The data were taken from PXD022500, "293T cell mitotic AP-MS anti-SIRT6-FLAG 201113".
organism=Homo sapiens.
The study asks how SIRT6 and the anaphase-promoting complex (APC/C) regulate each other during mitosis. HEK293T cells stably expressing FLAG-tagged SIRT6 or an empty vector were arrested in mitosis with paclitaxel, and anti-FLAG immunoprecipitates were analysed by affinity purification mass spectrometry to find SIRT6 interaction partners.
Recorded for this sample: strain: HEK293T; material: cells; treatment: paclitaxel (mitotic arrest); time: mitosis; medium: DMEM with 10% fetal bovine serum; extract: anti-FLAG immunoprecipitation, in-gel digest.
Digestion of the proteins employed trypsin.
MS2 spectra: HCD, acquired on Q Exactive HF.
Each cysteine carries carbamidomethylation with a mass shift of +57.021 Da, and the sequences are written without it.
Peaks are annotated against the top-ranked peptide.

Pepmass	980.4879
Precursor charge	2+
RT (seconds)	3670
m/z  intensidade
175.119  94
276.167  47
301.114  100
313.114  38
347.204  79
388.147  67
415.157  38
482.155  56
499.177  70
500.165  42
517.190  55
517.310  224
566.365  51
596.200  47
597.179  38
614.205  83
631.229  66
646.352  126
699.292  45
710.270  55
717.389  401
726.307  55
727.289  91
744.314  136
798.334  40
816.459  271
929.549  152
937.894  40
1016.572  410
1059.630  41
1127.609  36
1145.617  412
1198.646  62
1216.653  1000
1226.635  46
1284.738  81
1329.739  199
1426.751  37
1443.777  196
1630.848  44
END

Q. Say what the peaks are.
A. 175.119: y1, 276.167: y2, 301.114: int. NGE, 313.114: b3-H2O, 347.204: y3, 388.147: b4, 415.157: int. NGEN, 499.177: b5-H2O, 500.165: b5-NH3, 517.190: b5, 517.310: y5, 614.205: b6-NH3, 631.229: b6, 646.352: y6, 717.389: y7, 726.307: b7-H2O, 727.289: b7-NH3, 744.314: b7, 798.334: b8-NH3, 816.459: y8, 929.549: y9, 1016.572: y10, 1127.609: y11-H2O, 1145.617: y11, 1198.646: y12-H2O, 1216.653: y12, 1329.739: y13, 1426.751: y14-NH3, 1443.777: y14

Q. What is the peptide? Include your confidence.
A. DTNGENIAESLVAEGLATR, secure, 99%

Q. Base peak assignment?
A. The ion y12 gives the peak at m/z 1216.653; it corresponds to the last 12 residues (AESLVAEGLATR), charge 1+.

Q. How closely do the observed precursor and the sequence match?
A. Calculation gives m/z 980.4845, hence an error of +3.4 ppm.